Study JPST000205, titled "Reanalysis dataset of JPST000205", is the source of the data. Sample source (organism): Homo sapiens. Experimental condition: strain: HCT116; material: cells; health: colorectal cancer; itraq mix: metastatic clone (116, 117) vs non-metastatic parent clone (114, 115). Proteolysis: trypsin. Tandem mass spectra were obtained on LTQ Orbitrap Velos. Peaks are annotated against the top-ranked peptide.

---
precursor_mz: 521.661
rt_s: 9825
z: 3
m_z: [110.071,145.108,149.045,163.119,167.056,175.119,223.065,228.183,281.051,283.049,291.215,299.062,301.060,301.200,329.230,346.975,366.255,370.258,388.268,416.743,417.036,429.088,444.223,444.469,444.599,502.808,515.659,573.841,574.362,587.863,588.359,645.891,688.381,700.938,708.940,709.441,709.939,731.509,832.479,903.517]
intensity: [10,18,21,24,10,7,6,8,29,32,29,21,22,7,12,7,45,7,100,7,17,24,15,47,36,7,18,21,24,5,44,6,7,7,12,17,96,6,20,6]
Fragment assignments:
* 291.22 = y1
* 388.27 = y2
* 731.51 = y4
* 366.26 = y4++
* 502.81 = y7++
* 573.84 = y9++
* 832.48 = b6
* 416.74 = b6++
* 903.52 = b7
* 588.36 = b8++
* 370.26 = y2-H2O
* 515.66 = precursor-H2O+++
Putative peptide: (itraq4)-K(itraq4)AASGEAK(itraq4)PK(itraq4) (99%)
PTMs: an iTRAQ 4-plex tag on the N-terminus, an iTRAQ 4-plex tag on K1, an iTRAQ 4-plex tag on K8 and an iTRAQ 4-plex tag on K10 | Calculated monoisotopic mass: 1561.9639 Da | Backbone bonds with an ion: 6 of 9 | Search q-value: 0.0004 | Observed mass: 1561.961 Da